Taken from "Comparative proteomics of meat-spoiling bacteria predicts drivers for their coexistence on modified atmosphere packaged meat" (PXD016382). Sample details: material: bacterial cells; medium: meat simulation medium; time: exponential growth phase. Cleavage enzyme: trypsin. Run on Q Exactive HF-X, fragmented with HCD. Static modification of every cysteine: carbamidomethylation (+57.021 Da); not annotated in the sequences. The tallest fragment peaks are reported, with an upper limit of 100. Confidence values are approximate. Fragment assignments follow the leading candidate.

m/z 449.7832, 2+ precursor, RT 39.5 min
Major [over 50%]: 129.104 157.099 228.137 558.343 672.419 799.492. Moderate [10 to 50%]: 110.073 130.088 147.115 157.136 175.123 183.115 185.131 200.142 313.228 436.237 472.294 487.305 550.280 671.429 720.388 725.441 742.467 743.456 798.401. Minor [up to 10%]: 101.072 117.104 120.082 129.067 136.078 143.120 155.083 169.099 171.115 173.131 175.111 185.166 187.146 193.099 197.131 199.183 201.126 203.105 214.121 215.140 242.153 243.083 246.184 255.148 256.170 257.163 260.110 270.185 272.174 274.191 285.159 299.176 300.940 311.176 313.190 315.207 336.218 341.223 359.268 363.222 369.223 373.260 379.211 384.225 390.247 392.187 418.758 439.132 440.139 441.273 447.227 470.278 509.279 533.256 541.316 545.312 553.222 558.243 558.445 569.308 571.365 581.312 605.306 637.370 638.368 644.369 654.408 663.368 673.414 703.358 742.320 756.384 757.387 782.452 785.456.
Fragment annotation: y1 +R at 175.123; y2 +V at 274.191; y3 +V at 373.260; y4 +N at 487.305; y5 +A at 558.343; y6 +L at 671.429; y6²⁺ at 336.218; y7 +A at 742.467; y8 +G at 799.492; b2 +VG at 157.099; b3 +A at 228.137; b4 +L at 341.223; y2-NH3 at 257.163; y4-NH3 at 470.278; y5-NH3 at 541.316; y6-NH3 at 654.408; y7-NH3 at 725.441; y7-NH3²⁺ at 363.222; b6-NH3 at 509.279; a2 at 129.104; a3 at 200.142; a4 at 313.228; precursor-NH3²⁺ at 441.273; int(GA-CO) at 101.072; int(GA) at 129.067; int(AL-CO) at 157.136; int(AL) at 185.131; int(NV) at 214.121; int(GAL) at 242.153; int(ALA) at 256.170; int(ANV) at 285.159; int(LAN) at 299.176; int(NVV) at 313.190
First choice: VGALANVVR, 99%
Molecular formula: C39H71N13O11; Calculated monoisotopic mass: 897.5396 Da; Precursor error: +13.6 ppm; Intensity explained: 62%; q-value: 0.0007; Protein: Phenylalanine--tRNA ligase alpha subunit (pheS, A0AAW8RBE6); Measured neutral mass: 897.552 Da